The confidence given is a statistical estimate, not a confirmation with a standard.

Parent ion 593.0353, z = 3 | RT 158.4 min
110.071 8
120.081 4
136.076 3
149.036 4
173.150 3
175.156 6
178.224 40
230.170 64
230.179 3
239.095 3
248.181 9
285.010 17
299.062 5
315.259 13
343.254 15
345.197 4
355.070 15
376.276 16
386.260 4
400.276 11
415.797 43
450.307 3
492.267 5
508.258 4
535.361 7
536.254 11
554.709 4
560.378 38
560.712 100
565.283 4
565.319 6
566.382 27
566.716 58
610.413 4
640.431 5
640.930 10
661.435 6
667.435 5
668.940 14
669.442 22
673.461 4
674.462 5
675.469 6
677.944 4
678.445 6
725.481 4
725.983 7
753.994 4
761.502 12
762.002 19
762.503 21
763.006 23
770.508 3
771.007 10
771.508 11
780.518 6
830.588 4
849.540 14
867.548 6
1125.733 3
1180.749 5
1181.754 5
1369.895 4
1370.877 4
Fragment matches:
230.170 whole tag
315.259 a1
343.254 b1
376.276 y1
400.276 b2
415.797 y3^2
450.307 y4-H3PO4^2
535.361 y6-H3PO4^2
560.378 precursor-H3PO4^3
610.413 b4
640.431 y8-H3PO4^2
667.435 b5
668.940 y9-H3PO4^2
669.442 y9-H3PO4^2 13C
762.503 b6-H2O
780.518 b6
830.588 y3
849.540 b7-H3PO4
Putative peptide: [TMT6plex]-IGPLGLS[Phospho]PK[TMT6plex]K[TMT6plex]
Confidence: 99%
Mods: a TMT 6/10/11-plex tag on the N-terminus, phosphorylation on S7, a TMT 6/10/11-plex tag on K9 and a TMT 6/10/11-plex tag on K10
Chemical formula: C71[13C]12H145N15[15N]3O21P
Calculated monoisotopic mass: 1776.0883 Da
Precursor error: -2.4 ppm
Matched intensity: 37%
Source protein: Large ribosomal subunit protein uL11 (Rpl12, P35979)
Organism: Mus musculus
Order not shown by the fragments: P3-L4, P8-K9

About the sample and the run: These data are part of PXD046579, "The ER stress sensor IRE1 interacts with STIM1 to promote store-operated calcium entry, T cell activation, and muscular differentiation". Sample from Mus musculus. Lysis, trypsin digestion, TMT labelling, pooling, Fe-NTA phosphopeptide enrichment; nanoLC C18 180 min gradient on Orbitrap Fusion Lumos, DDA with HCD MS2 in Orbitrap. Conditions of this sample: strain: mouse embryonic fibroblasts; material: cells; medium: 25 mM glucose medium; extract: Fe-NTA phosphopeptide enrichment; mixed genotypes: IRE1 knockout and IRE1 knockout with IRE1-HA re-expression. Proteins were cut into peptides with trypsin. Acquisition: HCD on Orbitrap Fusion Lumos.